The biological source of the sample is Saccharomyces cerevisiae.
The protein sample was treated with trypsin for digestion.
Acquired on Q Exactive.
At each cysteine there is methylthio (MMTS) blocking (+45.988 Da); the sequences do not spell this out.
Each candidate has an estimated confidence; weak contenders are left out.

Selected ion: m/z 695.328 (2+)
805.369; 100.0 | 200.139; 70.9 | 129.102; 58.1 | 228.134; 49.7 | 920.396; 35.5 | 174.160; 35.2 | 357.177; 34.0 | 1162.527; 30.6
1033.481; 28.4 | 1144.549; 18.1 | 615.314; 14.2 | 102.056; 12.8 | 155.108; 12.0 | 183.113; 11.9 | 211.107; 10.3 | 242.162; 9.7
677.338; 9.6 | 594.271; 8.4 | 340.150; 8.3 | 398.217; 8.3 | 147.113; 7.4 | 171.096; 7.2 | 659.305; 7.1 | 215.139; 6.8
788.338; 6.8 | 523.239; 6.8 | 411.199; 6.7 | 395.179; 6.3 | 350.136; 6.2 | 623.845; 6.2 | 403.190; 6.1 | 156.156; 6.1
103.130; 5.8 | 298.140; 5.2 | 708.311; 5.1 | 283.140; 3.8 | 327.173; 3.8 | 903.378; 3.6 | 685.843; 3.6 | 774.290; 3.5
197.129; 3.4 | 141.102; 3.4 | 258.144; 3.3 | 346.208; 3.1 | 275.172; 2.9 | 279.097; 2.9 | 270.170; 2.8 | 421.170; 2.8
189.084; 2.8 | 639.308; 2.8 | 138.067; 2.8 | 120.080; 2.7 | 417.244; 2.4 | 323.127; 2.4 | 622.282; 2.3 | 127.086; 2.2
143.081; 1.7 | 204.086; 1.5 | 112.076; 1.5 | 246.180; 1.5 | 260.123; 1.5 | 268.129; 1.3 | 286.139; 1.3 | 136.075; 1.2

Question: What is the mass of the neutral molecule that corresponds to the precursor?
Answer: (m/z − 1.00728) × 2 = 1388.641 Da.

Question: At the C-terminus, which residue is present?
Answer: Lysine, i.e. K.

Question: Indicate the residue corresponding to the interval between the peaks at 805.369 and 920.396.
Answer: For a gap of 115.027, the match is aspartate (D), with residue mass 115.027.

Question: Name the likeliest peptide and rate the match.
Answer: NLEIDPNAQCVK
Confidence: 99%

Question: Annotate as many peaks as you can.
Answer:
805.369	y7
200.139	a2
129.102	y1-H2O
228.134	b2
920.396	y8
357.177	b3
1162.527	y10
1033.481	y9
102.056	imm E
211.107	b2-NH3
594.271	y5
340.150	b3-NH3
147.113	y1
788.338	y7-NH3
523.239	y4
411.199	internal PNAQ
395.179	y3
403.190	y7²⁺
708.311	y6
283.140	internal PNA
903.378	y8-NH3
246.180	y2